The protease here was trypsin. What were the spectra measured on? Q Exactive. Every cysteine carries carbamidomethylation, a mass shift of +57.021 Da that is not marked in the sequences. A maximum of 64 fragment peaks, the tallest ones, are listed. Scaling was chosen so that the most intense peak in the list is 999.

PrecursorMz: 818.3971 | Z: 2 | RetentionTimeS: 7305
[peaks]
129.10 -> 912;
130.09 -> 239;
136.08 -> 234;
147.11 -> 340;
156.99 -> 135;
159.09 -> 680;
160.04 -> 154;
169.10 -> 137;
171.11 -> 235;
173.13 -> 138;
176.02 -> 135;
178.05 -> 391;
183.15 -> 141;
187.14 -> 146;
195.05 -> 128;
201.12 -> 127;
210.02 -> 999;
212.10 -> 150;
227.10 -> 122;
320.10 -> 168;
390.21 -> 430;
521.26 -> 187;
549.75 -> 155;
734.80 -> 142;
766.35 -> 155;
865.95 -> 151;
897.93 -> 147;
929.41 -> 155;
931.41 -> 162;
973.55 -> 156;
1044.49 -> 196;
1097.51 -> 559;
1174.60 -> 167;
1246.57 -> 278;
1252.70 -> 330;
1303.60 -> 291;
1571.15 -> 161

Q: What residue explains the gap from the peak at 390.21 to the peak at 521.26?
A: A gap of 131.05 fits methionine (M), residue mass 131.04.

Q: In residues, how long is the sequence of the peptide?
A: A total of 13 residues.

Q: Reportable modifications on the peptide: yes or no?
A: No modifications to list.

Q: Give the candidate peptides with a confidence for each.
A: LWDRNMDIAMGWK
Conf.: 90%
Close rivals: none in contention

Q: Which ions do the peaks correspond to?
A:
- y1-H2O, 129.10
- y1-NH3, 130.09
- y1, 147.11
- immonium W, 159.09
- y3, 390.21
- y4, 521.26
- b9-NH3++, 549.75
- b7, 931.41
- b8, 1044.49
- b9-H2O, 1097.51
- b10, 1246.57
- b11, 1303.60

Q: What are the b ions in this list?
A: b7, b8, b10 and b11.

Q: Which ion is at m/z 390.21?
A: The peak at m/z 390.21 is the ion y3, which here means the last 3 residues (GWK), charge 1+.